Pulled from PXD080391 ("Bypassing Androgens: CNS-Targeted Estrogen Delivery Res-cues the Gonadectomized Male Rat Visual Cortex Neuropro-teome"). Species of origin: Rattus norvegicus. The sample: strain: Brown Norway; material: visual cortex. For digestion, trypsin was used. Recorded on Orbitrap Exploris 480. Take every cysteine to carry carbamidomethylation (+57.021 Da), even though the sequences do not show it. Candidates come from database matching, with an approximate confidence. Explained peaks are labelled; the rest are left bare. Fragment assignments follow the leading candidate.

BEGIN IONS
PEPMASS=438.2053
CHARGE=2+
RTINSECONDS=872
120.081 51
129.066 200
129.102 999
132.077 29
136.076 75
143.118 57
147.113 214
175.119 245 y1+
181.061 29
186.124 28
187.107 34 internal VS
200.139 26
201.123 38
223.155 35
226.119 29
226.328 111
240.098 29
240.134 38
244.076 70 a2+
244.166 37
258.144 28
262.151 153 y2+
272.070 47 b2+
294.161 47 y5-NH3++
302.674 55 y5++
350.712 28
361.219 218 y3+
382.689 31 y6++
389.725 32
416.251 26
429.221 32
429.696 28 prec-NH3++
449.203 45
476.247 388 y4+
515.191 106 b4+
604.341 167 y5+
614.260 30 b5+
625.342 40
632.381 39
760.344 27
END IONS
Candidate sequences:
  (-17.03)-QCKDVSR: high
Molecular formula: C34H58N12O13S
Cleavages seen: 6 of 6
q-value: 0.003
Protein's organism: Rattus norvegicus
Residues the ladder does not order: none